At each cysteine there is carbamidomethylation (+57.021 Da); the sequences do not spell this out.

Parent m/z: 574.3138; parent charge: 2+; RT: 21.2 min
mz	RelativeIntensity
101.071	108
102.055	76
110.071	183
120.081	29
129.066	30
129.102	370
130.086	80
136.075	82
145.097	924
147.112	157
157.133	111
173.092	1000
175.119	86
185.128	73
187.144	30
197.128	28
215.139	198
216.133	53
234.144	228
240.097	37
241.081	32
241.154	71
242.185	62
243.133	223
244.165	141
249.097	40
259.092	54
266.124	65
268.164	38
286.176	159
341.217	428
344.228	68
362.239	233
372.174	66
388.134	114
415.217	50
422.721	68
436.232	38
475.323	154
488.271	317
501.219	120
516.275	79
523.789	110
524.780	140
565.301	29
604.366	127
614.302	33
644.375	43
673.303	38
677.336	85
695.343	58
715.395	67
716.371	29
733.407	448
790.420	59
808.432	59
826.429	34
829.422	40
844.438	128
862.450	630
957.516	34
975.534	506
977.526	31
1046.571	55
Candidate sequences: {"TALEEEIKSK": "likely", "TALQ[+0.9840]EEIKSK": "unlikely"}
Observed mass: 1146.613 Da
Explained peaks for the leading candidate: [(102.055, "immonium E"), (129.102, "y1-H2O"), (130.086, "y1-NH3"), (145.097, "a2"), (147.112, "y1"), (157.133, "AL-CO internal"), (173.092, "b2"), (185.128, "AL internal"), (215.139, "LE-CO internal"), (216.133, "y2-H2O"), (234.144, "y2"), (241.081, "EE-H2O internal"), (242.185, "IK internal"), (243.133, "LE internal"), (259.092, "EE internal"), (268.164, "b3-H2O"), (286.176, "b3"), (344.228, "y3-H2O"), (362.239, "y3"), (372.174, "LEE internal"), (388.134, "EEE internal"), (415.217, "b4"), (422.721, "y7-H2O^2"), (475.323, "y4"), (488.271, "y8^2"), (501.219, "LEEE internal"), (523.789, "y9^2"), (604.366, "y5"), (673.303, "b6"), (715.395, "y6-H2O"), (733.407, "y6"), (844.438, "y7-H2O"), (862.450, "y7"), (957.516, "y8-H2O"), (975.534, "y8"), (1046.571, "y9")]

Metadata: Origin (species): Homo sapiens. Conditions of this sample: material: ejaculated spermatozoa. Proteins were cut into peptides with trypsin. Precursors were fragmented using HCD.